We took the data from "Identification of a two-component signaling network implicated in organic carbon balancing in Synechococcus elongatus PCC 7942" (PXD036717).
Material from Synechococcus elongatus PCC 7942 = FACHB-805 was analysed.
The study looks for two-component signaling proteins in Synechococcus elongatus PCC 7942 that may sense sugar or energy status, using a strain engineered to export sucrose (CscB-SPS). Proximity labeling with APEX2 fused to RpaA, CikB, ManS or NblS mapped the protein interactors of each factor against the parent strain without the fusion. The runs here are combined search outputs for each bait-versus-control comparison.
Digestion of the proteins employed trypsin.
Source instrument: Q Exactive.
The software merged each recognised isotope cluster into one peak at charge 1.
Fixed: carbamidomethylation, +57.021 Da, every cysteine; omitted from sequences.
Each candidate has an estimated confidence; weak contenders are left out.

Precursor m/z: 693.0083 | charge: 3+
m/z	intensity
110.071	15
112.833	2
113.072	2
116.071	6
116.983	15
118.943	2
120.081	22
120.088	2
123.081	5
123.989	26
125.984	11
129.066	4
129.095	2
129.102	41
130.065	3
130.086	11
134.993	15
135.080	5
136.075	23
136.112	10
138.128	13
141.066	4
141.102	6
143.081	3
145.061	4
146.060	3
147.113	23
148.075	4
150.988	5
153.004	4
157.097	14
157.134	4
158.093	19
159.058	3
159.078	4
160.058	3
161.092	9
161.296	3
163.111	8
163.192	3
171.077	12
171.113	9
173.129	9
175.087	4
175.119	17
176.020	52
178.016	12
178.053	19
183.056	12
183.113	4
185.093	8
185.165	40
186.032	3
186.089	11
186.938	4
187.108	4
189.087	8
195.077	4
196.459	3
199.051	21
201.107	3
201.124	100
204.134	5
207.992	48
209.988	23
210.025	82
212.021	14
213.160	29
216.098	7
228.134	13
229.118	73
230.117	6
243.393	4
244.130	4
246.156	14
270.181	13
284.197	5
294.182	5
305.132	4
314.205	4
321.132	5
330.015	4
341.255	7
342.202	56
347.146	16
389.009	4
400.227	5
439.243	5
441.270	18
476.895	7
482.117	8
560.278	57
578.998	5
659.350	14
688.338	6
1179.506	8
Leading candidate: DIIVLGVSTDDSSSHEQFK
Assignment confidence: 0.90
Modified residues: none | Calculated mass: 2076.0011 Da | Precursor mass error: +0.9 ppm | Explained intensity: 30% | Backbone bonds with an ion: 6 of 18 | Protein match: thioredoxin-dependent peroxiredoxin (Synpcc7942_2180, Q31L59) | Location: 63-81 | Species: Synechococcus elongatus | Neutral mass: 2076.003 Da | Order not fixed by the main ion series: D1-I2, L5-S14, H15-Q17
What each peak is:
* 110.071 = imm(H)
* 120.081 = imm(F)
* 129.102 = y1-18
* 130.086 = y1-17
* 147.113 = y1
* 201.124 = a2
* 229.118 = b2
* 244.130 = internal GVS
* 270.181 = internal VLG
* 294.182 = y2
* 314.205 = a3
* 342.202 = b3
* 441.270 = b4
* 688.338 = y5